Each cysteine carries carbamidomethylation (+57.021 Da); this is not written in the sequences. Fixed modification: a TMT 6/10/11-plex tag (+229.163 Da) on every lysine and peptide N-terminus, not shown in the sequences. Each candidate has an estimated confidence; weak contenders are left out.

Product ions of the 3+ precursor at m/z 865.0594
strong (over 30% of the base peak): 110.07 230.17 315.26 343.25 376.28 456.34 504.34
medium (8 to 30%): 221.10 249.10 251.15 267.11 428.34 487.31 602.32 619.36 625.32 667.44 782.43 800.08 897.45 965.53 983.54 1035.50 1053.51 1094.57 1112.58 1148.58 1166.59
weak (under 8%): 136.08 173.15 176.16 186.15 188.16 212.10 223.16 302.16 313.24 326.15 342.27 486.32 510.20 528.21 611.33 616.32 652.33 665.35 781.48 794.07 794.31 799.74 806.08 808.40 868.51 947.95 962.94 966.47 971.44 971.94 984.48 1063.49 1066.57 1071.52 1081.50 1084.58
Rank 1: IIPNNS[+79.9663]DEHLS[+79.9663]SDYDQK
Certainty: moderate, 80%
Could also be: IIPNNS[+79.9663]DEHLSS[+79.9663]DYDQK - very weak, 15%
What each peak is (top candidate):
tag ion: 230.17
b2: 456.34
b1: 343.25
immonium H: 110.07
y2: 504.34
y1: 376.28
a1: 315.26
y4: 782.43
y7-H3PO4: 1053.51
b8-H3PO4: 1094.57
y8-H3PO4: 1166.59
y3: 619.36
b4: 667.44
a2: 428.34
b7-H3PO4: 965.53
internal-HL: 251.15
internal-EH: 267.11
y2-NH3: 487.31
internal-EH-H2O: 249.10
y5: 897.45
b9-H3PO4++: 616.32
b5: 781.48
y6: 984.48
internal-HL-CO: 223.16
internal-PN: 212.10
y9-H3PO4++: 652.33
immonium Y: 136.08
y6-H2O: 966.47
internal-PNN: 326.15
y2-H2O: 486.32

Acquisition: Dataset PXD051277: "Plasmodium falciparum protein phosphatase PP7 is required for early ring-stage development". Sample from Plasmodium falciparum 3D7. Digest: trypsin. Note that the data were acquired on Orbitrap Eclipse with HCD fragmentation.